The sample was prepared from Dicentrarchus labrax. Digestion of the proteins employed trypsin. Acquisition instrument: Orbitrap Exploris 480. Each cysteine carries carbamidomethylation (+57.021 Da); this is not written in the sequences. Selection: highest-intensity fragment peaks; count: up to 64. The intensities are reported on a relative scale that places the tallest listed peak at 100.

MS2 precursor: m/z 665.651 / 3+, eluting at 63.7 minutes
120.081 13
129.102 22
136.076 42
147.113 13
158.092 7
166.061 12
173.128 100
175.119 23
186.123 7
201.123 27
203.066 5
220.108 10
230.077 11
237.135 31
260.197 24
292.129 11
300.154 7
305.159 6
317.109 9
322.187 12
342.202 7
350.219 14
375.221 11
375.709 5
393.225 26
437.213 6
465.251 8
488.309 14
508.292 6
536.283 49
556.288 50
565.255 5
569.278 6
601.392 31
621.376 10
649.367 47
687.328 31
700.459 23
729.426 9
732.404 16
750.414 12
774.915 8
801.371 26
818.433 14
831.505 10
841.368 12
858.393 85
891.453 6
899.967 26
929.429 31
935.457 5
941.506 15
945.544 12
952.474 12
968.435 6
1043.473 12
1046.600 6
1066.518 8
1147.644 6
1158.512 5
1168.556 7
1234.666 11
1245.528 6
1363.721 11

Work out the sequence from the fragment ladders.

The precursor is at m/z 665.651, its charge is 3+, and its neutral mass is 1993.931 Da.

y fragments, read from the C-terminus, starting with one water and one proton (19.018):
y1 175.119: +156.101 = R
y2 322.187: +147.068 = F
y3 393.225: +71.038 = A
y4 556.288: +163.063 = Y
y5 687.328: +131.040 = M
y6 801.371: +114.043 = N
y7 858.393: +57.022 = G
y8 929.429: +71.036 = A
y9 1043.473: +114.044 = N
y11 1245.528: +202.055 = possibly D + S (order not shown)
Step from the final y ion to the whole peptide (MH+): 749.41 = a stretch of undetermined residues

We read the b series from the N-terminus, starting from a proton (1.007):
b2 237.135: +236.128 = possibly H + V (order not shown)
b3 350.219: +113.084 = L/I
b ion 536.283: +186.064 = possibly W, or A + D, or E + G (order not shown)
b ion 649.367: +113.084 = L/I
b ion 750.414: +101.047 = T
b ion 952.474: +202.060 = possibly A + M, or D + S (order not shown)
b ion 1066.518: +114.044 = N

What the steps support is [gap 236.128]L[gap 186.064]LT[gap 202.060]NAGNMYAFR; they leave the rest open. L stands for leucine or isoleucine, which have the same mass.

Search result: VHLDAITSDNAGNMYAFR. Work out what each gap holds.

The gap of 236.128 is VH, calculated 236.127.
The gap of 186.064 is DA, calculated 186.064.
The gap of 202.060 is SD, calculated 202.059.
Whole peptide: calculated 1993.932 Da, measured 1993.931.

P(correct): 0.99
Explained peaks: 175.119 (y1); 322.187 (y2); 393.225 (y3); 556.288 (y4); 687.328 (y5); 801.371 (y6); 858.393 (y7); 929.429 (y8); 1043.473 (y9); 1245.528 (y11); 237.135 (b2); 350.219 (b3); 536.283 (b5); 649.367 (b6); 750.414 (b7); 375.709 (b7 2+); 952.474 (b9); 1066.518 (b10); 569.278 (b11 2+); 158.092 (y1-NH3); 305.159 (y2-NH3); 841.368 (y7-NH3); 732.404 (b7-H2O); 621.376 (a6); 203.066 (internal SD); 230.077 (internal DN); 300.154 (internal LDA); 317.109 (internal SDN); 437.213 (internal HLDA); 120.081 (Imm-F); 136.076 (Imm-Y)